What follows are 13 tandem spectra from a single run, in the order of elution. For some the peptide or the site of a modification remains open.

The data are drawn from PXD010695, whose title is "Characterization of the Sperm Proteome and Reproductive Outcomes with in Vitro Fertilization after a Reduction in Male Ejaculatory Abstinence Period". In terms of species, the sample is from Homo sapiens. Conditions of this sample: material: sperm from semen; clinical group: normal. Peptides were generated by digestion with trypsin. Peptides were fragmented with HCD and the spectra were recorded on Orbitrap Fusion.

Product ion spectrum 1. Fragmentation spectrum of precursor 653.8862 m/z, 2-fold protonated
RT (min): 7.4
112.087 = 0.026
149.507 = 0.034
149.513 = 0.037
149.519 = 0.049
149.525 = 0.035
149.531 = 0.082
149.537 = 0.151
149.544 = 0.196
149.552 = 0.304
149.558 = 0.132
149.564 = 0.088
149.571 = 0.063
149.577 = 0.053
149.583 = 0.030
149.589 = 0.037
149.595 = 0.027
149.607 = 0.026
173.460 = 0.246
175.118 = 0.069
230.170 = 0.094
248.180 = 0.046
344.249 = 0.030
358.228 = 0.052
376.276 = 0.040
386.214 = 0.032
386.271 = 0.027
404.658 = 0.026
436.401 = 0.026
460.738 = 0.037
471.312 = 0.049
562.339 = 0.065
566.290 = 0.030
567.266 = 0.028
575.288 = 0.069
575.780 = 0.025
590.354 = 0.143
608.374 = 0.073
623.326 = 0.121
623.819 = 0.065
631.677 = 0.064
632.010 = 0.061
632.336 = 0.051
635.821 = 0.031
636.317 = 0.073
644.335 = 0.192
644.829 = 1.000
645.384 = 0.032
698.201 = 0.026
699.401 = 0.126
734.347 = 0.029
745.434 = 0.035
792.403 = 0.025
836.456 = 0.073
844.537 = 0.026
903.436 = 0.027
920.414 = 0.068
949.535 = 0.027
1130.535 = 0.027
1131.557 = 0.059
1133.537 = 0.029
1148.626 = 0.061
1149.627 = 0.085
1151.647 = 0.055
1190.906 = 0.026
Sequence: [TMT6plex]-QLHHGEK[TMT6plex]
Chance of being right: 90%
Alternative assignments: n/a
Modifications: a TMT 6/10/11-plex tag on the N-terminus and a TMT 6/10/11-plex tag on K7
Molecular formula: C52[13C]8H97N15[15N]2O15
Theoretical neutral mass: 1305.7559 Da
Explained intensity: 16%
Precursor neutral mass: 1305.758 Da
Residues the ladder does not order: G5-E6
Identified fragments:
mz,ion
230.17,tag ion
358.23,b1
376.28,y1
471.31,b2
562.34,y3
590.35,b3-H2O
608.37,b3
645.38,precursor-NH3++
699.40,y4
745.43,b4
836.46,y5
949.54,y6

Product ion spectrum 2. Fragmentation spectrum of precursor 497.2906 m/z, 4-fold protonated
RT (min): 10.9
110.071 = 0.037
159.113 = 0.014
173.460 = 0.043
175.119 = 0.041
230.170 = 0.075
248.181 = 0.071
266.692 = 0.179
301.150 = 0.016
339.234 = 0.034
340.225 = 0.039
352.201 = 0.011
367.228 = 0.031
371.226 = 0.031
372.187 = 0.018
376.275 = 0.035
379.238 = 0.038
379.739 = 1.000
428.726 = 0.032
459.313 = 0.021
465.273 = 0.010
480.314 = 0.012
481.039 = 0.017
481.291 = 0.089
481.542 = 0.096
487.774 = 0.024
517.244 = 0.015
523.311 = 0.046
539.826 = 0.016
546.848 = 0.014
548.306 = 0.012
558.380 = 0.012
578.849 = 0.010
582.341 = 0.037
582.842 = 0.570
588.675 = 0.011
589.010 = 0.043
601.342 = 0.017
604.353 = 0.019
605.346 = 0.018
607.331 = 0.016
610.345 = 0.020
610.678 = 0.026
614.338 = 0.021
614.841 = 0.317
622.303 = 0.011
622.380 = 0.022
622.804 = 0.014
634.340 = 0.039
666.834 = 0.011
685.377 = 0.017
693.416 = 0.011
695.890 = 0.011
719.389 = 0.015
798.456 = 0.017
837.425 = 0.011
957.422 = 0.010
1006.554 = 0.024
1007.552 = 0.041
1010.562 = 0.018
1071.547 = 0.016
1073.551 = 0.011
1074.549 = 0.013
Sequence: [TMT6plex]-HLM[Oxidation]EK[TMT6plex]DPEK[TMT6plex]R
Chance of being right: 85%
Alternative assignments: another sequence or form, 15%
Modifications: a TMT 6/10/11-plex tag on the N-terminus, oxidation on M3, a TMT 6/10/11-plex tag on K5 and a TMT 6/10/11-plex tag on K9
Molecular formula: C78[13C]12H151N20[15N]3O24S
Theoretical neutral mass: 1985.1337 Da
Explained intensity: 56%
Precursor neutral mass: 1985.133 Da
Residues the ladder does not order: M3-D6, P7-E8
Identified fragments:
mz,ion
110.07,imm. H
175.12,y1
230.17,tag ion
266.69,y2++
339.23,a1
367.23,b1
371.23,y4-NH3++
379.74,y4++
480.31,b2
481.29,precursor-CH4SO++++
481.54,precursor-CH4SO++++ M+1
614.84,b6++
634.34,internal M[Oxidation]EK[TMT6plex]

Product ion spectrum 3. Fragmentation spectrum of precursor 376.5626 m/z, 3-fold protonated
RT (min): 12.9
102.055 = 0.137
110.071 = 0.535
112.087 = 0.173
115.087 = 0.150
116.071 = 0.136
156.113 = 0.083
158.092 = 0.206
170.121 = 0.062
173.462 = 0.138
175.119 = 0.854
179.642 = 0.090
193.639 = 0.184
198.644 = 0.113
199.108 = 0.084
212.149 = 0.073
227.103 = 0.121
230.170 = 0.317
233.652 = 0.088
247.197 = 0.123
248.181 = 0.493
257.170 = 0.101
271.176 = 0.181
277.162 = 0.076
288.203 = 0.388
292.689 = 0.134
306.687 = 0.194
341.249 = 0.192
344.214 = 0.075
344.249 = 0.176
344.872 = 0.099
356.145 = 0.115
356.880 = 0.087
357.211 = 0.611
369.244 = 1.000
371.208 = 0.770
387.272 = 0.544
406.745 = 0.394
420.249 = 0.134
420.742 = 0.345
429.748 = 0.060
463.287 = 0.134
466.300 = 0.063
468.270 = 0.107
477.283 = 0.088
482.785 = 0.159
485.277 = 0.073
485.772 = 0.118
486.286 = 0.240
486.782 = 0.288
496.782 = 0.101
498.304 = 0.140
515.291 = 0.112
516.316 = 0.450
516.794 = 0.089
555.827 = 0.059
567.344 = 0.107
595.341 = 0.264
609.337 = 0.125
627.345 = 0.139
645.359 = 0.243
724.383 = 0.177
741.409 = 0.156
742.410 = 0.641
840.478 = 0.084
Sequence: [TMT6plex]-RPEEVLR
Chance of being right: 99%
Alternative assignments: n/a
Modifications: a TMT 6/10/11-plex tag on the N-terminus
Molecular formula: C46[13C]4H87N14[15N]O14
Theoretical neutral mass: 1126.6661 Da
Explained intensity: 51%
Precursor neutral mass: 1126.666 Da
Residues the ladder does not order: none
Identified fragments:
mz,ion
102.06,imm. E
112.09,imm. R-NH3
158.09,y1-NH3
175.12,y1
193.64,b1++
199.11,internal PE-CO
227.10,internal PE
230.17,tag ion
233.65,b2-NH3++
271.18,y2-NH3
288.20,y2
306.69,b3++
356.15,internal PEE
371.21,b4++
387.27,y3
420.74,b5++
466.30,b2-NH3
477.28,b6++
498.30,y4-H2O
516.32,y4
595.34,b3-NH3
627.35,y5-H2O
645.36,y5
724.38,b4-NH3
741.41,b4
742.41,y6
840.48,b5

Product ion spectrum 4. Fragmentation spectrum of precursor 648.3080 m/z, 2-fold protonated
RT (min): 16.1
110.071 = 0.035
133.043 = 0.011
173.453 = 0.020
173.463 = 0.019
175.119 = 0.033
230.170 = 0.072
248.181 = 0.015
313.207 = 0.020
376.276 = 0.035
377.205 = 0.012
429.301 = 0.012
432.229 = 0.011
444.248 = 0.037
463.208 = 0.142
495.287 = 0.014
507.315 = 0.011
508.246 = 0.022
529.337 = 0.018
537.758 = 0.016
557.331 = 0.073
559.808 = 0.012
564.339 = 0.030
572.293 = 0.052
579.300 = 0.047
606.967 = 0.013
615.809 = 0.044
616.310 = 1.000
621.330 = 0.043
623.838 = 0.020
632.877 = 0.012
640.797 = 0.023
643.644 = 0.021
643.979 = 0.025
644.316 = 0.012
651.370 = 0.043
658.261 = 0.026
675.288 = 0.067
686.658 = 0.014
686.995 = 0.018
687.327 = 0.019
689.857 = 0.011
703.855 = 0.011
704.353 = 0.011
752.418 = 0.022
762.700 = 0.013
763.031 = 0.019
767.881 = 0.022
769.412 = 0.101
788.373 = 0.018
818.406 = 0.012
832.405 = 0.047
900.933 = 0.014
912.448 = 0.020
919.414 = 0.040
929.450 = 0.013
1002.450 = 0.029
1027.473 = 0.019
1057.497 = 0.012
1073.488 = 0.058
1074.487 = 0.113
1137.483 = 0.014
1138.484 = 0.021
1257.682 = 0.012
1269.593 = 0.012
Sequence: [TMT6plex]-M[Oxidation]MIPDC[Carbamidomethyl]QR
Chance of being right: 90%
Alternative assignments: n/a
Modifications: a TMT 6/10/11-plex tag on the N-terminus, oxidation on M1 and carbamidomethylation on C6
Molecular formula: C49[13C]4H91N14[15N]O16S3
Theoretical neutral mass: 1294.6035 Da
Explained intensity: 60%
Precursor neutral mass: 1294.601 Da
Residues the ladder does not order: P4-D5, C6-Q7
Identified fragments:
mz,ion
133.04,imm. C(cam)
175.12,y1
230.17,tag ion
377.21,b1
444.25,b2-CH4SO
463.21,y3
508.25,b2
557.33,b3-CH4SO
616.31,precursor-CH4SO++
621.33,b3
658.26,y5-NH3
675.29,y5
769.41,b5-CH4SO
788.37,y6
919.41,y7
1057.50,b7-CH4SO

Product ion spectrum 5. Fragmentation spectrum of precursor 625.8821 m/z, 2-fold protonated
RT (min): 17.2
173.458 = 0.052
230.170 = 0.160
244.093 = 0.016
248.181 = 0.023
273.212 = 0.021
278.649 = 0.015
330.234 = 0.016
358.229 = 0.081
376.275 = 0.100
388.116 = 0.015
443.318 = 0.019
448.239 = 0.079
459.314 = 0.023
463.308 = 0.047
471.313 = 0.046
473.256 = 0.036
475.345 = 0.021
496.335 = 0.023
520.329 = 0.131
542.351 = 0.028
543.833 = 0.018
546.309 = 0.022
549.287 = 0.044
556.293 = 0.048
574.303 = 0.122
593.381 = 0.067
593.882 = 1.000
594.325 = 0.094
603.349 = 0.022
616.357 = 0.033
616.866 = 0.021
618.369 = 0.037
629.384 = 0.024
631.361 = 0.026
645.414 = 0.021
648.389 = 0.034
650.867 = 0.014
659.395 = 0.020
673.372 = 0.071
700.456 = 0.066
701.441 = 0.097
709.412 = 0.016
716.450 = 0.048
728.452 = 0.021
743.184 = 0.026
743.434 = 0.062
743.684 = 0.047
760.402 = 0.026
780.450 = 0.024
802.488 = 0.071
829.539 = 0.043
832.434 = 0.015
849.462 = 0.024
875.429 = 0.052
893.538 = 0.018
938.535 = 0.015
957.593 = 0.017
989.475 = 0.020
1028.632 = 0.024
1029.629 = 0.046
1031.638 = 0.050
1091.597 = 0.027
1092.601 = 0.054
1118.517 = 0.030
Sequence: [TMT6plex]-QIASVM[Oxidation]K[TMT6plex]
Chance of being right: 90%
Alternative assignments: n/a
Modifications: a TMT 6/10/11-plex tag on the N-terminus, oxidation on M6 and a TMT 6/10/11-plex tag on K7
Molecular formula: C49[13C]8H101N11[15N]2O15S
Theoretical neutral mass: 1249.7470 Da
Explained intensity: 48%
Precursor neutral mass: 1249.750 Da
Residues the ladder does not order: none
Identified fragments:
mz,ion
230.17,tag ion
330.23,a1
358.23,b1
376.28,y1
443.32,a2
459.31,y2-CH4SO
471.31,b2
542.35,b3
593.88,precursor-CH4SO++
629.38,b4
645.41,y4-CH4SO
700.46,a5
709.41,y4
716.45,y5-CH4SO
728.45,b5
780.45,y5
829.54,y6-CH4SO
893.54,y6

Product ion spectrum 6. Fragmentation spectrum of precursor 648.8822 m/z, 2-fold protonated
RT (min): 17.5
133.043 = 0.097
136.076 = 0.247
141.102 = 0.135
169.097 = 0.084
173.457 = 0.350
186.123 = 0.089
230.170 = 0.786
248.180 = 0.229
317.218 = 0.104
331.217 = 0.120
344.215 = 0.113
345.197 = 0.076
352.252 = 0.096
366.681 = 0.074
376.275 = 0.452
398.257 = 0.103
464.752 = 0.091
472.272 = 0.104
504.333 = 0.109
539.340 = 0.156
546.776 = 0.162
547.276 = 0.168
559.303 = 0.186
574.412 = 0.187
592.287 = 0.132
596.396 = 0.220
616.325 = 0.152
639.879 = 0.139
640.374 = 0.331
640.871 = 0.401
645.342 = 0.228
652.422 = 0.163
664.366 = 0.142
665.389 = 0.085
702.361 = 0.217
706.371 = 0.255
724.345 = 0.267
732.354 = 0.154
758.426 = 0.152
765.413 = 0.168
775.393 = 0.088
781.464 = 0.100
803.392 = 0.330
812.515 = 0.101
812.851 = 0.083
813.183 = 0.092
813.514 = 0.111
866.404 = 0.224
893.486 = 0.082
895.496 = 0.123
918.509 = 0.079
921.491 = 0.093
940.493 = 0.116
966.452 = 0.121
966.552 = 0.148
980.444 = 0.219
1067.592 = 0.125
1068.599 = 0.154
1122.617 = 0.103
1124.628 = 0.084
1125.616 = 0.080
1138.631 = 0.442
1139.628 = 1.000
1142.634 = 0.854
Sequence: [TMT6plex]-TGQEIYK[TMT6plex]
Chance of being right: 99%
Alternative assignments: n/a
Modifications: a TMT 6/10/11-plex tag on the N-terminus and a TMT 6/10/11-plex tag on K7
Molecular formula: C53[13C]8H99N11[15N]2O17
Theoretical neutral mass: 1295.7491 Da
Explained intensity: 28%
Precursor neutral mass: 1295.750 Da
Residues the ladder does not order: G2-Q3
Identified fragments:
mz,ion
136.08,imm. Y
230.17,tag ion
331.22,b1
376.28,y1
539.34,y2
639.88,precursor-H2O++
640.37,precursor-NH3++
640.87,precursor-NH3++ M+1
645.34,b4
652.42,y3
758.43,b5
781.46,y4
921.49,b6
966.55,y6

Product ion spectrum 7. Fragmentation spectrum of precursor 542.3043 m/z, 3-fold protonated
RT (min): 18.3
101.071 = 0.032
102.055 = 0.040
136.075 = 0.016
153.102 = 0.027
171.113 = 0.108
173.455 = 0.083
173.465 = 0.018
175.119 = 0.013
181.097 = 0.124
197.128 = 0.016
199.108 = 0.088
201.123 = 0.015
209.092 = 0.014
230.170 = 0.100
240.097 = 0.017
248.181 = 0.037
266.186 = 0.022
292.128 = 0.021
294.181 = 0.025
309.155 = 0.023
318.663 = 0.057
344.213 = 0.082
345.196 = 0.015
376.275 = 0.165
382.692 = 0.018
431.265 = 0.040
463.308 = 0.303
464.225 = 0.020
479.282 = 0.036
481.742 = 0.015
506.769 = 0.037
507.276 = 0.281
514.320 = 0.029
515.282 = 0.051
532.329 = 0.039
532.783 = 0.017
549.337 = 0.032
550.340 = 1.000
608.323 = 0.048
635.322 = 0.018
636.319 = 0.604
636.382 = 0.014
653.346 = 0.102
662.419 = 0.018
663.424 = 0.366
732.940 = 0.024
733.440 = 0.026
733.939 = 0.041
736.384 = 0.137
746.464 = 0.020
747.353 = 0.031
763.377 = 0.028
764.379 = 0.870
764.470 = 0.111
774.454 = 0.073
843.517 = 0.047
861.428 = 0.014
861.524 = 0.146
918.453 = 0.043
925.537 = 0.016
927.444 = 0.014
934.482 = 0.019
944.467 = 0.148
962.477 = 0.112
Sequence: [TMT6plex]-NYEQPTISSK[TMT6plex]
Chance of being right: 99%
Alternative assignments: n/a
Modifications: a TMT 6/10/11-plex tag on the N-terminus and a TMT 6/10/11-plex tag on K10
Molecular formula: C66[13C]8H119N15[15N]2O23
Theoretical neutral mass: 1623.8874 Da
Explained intensity: 83%
Precursor neutral mass: 1623.891 Da
Residues the ladder does not order: none
Identified fragments:
mz,ion
101.07,imm. Q
102.06,imm. E
136.08,imm. Y
171.11,internal PT-CO
181.10,internal PT-H2O
199.11,internal PT
201.12,internal IS
230.17,tag ion
344.21,b1
376.28,y1
431.27,y6++
463.31,y2
479.28,a2
507.28,b2
532.33,y3-H2O
550.34,y3
608.32,a3
636.32,b3
663.42,y4
736.38,a4
746.46,y5-H2O
747.35,b4-NH3
764.38,b4
764.47,y5
843.52,y6-H2O
861.43,b5
861.52,y6
934.48,a6
944.47,b6-H2O
962.48,b6

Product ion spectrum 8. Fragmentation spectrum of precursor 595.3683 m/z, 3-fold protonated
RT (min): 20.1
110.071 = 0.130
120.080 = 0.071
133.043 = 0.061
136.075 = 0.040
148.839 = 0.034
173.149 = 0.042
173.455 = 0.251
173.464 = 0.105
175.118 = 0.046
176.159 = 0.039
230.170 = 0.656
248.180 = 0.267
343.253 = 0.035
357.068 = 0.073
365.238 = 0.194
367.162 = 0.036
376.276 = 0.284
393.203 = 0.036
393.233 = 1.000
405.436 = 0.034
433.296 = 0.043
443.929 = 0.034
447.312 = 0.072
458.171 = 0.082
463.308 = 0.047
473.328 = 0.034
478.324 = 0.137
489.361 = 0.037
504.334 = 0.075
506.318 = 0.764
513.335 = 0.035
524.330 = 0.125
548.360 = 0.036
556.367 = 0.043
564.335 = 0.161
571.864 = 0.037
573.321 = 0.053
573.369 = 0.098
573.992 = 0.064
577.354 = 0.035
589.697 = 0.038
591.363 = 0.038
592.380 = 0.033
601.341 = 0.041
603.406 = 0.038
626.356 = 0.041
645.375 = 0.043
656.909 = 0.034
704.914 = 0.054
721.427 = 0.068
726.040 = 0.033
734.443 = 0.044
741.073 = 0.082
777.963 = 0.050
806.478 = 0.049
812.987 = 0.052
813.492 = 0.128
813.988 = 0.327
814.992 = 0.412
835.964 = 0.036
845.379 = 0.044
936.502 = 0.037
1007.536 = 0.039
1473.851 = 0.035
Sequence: [TMT6plex]-LEEALK[TMT6plex]EHK[TMT6plex]
Chance of being right: 90%
Alternative assignments: n/a
Modifications: a TMT 6/10/11-plex tag on the N-terminus, a TMT 6/10/11-plex tag on K6 and a TMT 6/10/11-plex tag on K9
Molecular formula: C72[13C]12H141N16[15N]3O22
Theoretical neutral mass: 1783.0812 Da
Explained intensity: 20%
Precursor neutral mass: 1783.083 Da
Residues the ladder does not order: A4-K6
Identified fragments:
mz,ion
110.07,imm. H
230.17,tag ion
343.25,b1
376.28,y1
513.34,y2
571.86,b6++
589.70,precursor-NH3+++
592.38,y6++
601.34,b3
656.91,y7++
704.91,b8++
721.43,y8++

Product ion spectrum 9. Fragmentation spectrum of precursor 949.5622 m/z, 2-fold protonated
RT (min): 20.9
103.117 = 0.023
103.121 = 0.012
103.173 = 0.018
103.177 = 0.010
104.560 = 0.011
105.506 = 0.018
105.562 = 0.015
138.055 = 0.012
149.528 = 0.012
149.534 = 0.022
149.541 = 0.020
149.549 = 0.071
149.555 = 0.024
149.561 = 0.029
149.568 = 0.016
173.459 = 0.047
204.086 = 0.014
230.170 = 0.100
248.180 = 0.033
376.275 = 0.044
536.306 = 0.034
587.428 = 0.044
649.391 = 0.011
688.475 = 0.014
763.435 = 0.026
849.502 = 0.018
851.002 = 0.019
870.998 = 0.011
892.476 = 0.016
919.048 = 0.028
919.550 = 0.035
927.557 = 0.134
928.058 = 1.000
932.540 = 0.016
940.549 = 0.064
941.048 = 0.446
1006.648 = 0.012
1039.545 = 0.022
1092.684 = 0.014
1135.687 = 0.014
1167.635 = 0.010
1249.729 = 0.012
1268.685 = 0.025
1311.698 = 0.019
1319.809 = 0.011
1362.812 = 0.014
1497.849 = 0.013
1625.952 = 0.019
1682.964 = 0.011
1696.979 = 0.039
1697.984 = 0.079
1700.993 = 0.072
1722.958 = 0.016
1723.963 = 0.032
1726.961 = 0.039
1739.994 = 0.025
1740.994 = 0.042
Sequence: [TMT6plex]-K[TMT6plex]TVTM[Oxidation]IVDC[Carbamidomethyl]K[TMT6plex]
Chance of being right: 55%
Alternative assignments: [TMT6plex]-SK[TMT6plex]VFSQNC[Carbamidomethyl]IK[TMT6plex], 5%; another sequence or form, 40%
Precursor neutral mass: 1897.110 Da
Identified fragments, taking the likeliest candidate:
mz,ion
230.17,tag ion
376.28,y1
536.31,y2
587.43,b1
688.48,b2
940.55,precursor-H2O++
941.05,precursor-NH3++
1362.81,b8

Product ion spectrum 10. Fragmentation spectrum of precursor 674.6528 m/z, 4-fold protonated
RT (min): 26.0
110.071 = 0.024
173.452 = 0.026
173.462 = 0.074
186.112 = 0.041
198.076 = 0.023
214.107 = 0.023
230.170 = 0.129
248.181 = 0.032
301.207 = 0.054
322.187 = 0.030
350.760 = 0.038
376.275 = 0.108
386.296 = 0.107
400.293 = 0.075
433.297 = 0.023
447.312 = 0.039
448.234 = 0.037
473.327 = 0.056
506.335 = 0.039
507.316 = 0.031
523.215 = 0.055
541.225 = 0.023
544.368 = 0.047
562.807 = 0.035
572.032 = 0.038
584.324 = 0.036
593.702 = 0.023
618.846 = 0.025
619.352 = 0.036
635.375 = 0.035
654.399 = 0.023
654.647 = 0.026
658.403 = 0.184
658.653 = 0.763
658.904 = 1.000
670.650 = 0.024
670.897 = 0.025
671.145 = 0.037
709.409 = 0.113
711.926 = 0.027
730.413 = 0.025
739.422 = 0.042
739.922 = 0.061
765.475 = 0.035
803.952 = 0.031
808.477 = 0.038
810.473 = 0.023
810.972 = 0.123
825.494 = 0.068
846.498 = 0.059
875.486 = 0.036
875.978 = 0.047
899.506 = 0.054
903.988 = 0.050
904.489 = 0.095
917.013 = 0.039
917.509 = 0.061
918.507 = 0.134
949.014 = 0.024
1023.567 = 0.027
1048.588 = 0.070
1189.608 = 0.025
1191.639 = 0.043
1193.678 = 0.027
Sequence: [TMT6plex]-K[TMT6plex]LVM[Oxidation]EPTFK[TMT6plex]PWQMK[TMT6plex]
Chance of being right: 90%
Alternative assignments: n/a
Modifications: a TMT 6/10/11-plex tag on the N-terminus, a TMT 6/10/11-plex tag on K1, oxidation on M4, a TMT 6/10/11-plex tag on K9 and a TMT 6/10/11-plex tag on K14
Molecular formula: C115[13C]16H211N23[15N]4O28S2
Theoretical neutral mass: 2694.5776 Da
Explained intensity: 54%
Precursor neutral mass: 2694.582 Da
Residues the ladder does not order: K1-L2, P6-T7, F8-K9, P10-W11
Identified fragments:
mz,ion
230.17,tag ion
350.76,b2++
376.28,y1
400.29,b3++
507.32,y2
635.38,y3
658.65,precursor-CH4SO++++
658.90,precursor-CH4SO++++ M+1
711.93,y7++
810.97,y9++
875.49,y10++
917.01,y11-CH4SO++
917.51,y11-CH4SO++ M+1
918.51,y5
949.01,y11++

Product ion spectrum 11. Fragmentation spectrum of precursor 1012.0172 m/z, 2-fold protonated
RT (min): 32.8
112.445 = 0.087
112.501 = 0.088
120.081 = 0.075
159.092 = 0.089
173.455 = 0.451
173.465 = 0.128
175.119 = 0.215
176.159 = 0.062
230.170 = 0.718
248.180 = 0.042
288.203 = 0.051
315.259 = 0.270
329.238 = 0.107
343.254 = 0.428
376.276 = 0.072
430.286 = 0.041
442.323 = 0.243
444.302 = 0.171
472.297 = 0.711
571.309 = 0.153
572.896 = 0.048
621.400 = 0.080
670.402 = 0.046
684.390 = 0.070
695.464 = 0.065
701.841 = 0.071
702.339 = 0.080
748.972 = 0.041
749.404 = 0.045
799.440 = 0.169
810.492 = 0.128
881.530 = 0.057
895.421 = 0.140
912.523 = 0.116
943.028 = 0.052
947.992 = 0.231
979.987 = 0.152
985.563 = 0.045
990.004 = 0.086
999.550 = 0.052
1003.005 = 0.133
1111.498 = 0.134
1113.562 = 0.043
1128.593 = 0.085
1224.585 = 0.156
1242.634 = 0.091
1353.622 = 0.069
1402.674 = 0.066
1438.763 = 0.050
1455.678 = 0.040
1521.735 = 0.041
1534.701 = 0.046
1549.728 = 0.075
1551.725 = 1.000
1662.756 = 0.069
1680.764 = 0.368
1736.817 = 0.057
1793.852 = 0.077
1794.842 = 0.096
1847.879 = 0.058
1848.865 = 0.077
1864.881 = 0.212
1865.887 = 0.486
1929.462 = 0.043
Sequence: [TMT6plex]-IEPTELSENC[Carbamidomethyl]FWLR
Chance of being right: 99%
Alternative assignments: n/a
Modifications: a TMT 6/10/11-plex tag on the N-terminus and carbamidomethylation on C10
Molecular formula: C88[13C]4H140N21[15N]O27S
Theoretical neutral mass: 2022.0084 Da
Explained intensity: 58%
Precursor neutral mass: 2022.020 Da
Residues the ladder does not order: P3-T4
Identified fragments:
mz,ion
120.08,imm. F
159.09,imm. W
175.12,y1
230.17,tag ion
288.20,y2
315.26,a1
343.25,b1
444.30,a2
472.30,b2
670.40,b4
799.44,b5
895.42,y6
912.52,b6
999.55,b7
1003.01,precursor-H2O++
1111.50,y8
1128.59,b8
1224.59,y9
1242.63,b9
1353.62,y10
1402.67,b10
1521.74,a11
1534.70,y12-NH3
1549.73,b11
1551.73,y12
1662.76,y13-H2O
1680.76,y13

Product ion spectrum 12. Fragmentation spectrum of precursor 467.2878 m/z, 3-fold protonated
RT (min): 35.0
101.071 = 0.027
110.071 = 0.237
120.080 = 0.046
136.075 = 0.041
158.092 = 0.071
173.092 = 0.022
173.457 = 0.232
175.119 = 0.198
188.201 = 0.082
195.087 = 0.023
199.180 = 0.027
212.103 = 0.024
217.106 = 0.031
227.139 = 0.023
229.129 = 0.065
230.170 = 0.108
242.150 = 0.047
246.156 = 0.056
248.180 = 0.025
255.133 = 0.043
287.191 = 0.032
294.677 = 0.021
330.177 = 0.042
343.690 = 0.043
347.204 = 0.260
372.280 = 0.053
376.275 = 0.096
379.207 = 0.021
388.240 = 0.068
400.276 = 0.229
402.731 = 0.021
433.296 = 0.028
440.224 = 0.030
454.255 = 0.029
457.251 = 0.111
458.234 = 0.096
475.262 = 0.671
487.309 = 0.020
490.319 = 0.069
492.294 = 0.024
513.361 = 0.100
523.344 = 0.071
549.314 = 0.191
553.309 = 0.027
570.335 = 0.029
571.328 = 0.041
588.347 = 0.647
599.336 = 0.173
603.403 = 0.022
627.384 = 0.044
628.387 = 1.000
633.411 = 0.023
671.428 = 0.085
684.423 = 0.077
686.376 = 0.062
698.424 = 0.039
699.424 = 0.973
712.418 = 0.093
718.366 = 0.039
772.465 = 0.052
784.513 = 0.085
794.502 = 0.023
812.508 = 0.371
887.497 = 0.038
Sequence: [TMT6plex]-GILDALLQTAR
Chance of being right: 99%
Alternative assignments: n/a
Modifications: a TMT 6/10/11-plex tag on the N-terminus
Molecular formula: C59[13C]4H111N16[15N]O18
Theoretical neutral mass: 1398.8398 Da
Explained intensity: 72%
Precursor neutral mass: 1398.842 Da
Residues the ladder does not order: none
Identified fragments:
mz,ion
101.07,imm. Q
158.09,y1-NH3
173.09,internal TA
175.12,y1
229.13,y2-NH3
230.17,tag ion
242.15,internal LQ
246.16,y2
287.19,b1
294.68,y5++
330.18,y3-NH3
347.20,y3
372.28,a2
400.28,b2
457.25,y4-H2O
458.23,y4-NH3
475.26,y4
513.36,b3
570.34,y5-H2O
588.35,y5
628.39,b4
671.43,a5
699.42,b5
772.47,y7
784.51,a6
794.50,b6-H2O
812.51,b6
887.50,y8
Probable second peptide in the scan: [TMT6plex]-TGPNLHGLFGR (3+), giving y3 379.21, b2 388.24, y4 492.29, y5 549.31, b4 599.34, y6 686.38, b5 712.42

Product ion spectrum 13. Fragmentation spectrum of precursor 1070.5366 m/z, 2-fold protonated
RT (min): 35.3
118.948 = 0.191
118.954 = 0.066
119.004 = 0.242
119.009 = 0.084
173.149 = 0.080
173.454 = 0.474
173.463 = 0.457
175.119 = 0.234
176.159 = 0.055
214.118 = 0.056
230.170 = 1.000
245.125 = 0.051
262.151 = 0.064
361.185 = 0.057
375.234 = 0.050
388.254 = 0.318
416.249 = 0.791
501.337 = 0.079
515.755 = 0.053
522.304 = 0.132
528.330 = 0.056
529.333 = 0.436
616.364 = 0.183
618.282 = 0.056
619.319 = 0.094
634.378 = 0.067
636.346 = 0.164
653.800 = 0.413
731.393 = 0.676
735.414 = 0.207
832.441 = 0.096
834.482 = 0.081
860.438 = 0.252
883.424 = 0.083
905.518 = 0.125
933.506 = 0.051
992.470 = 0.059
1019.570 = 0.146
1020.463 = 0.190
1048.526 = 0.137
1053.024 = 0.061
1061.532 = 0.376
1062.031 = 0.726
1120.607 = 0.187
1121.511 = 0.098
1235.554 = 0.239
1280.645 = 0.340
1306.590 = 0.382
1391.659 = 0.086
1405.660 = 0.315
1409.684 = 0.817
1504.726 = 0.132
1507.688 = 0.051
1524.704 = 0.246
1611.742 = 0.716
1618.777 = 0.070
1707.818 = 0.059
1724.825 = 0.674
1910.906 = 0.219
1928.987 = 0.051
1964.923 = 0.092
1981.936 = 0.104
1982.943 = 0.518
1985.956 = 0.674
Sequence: [TMT6plex]-WLSDEC[Carbamidomethyl]TNAVVNFLSR
Chance of being right: 99%
Alternative assignments: n/a
Modifications: a TMT 6/10/11-plex tag on the N-terminus and carbamidomethylation on C6
Molecular formula: C91[13C]4H147N24[15N]O29S
Theoretical neutral mass: 2139.0622 Da
Explained intensity: 72%
Precursor neutral mass: 2139.059 Da
Residues the ladder does not order: none
Identified fragments:
mz,ion
175.12,y1
214.12,internal VN
230.17,tag ion
245.13,y2-NH3
262.15,y2
361.19,internal VNF
375.23,y3
388.25,a1
416.25,b1
501.34,a2
522.30,y4
529.33,b2
616.36,b3
619.32,y5-NH3
636.35,y5
731.39,b4
735.41,y6
832.44,a5
834.48,y7
860.44,b5
905.52,y8
992.47,a6
1019.57,y9
1020.46,b6
1061.53,precursor-H2O++
1062.03,precursor-NH3++
1120.61,y10
1121.51,b7
1235.55,b8
1280.65,y11
1306.59,b9
1391.66,y12-H2O
1405.66,b10
1409.68,y12
1504.73,b11
1507.69,y13-NH3
1524.70,y13
1611.74,y14
1618.78,b12
1724.83,y15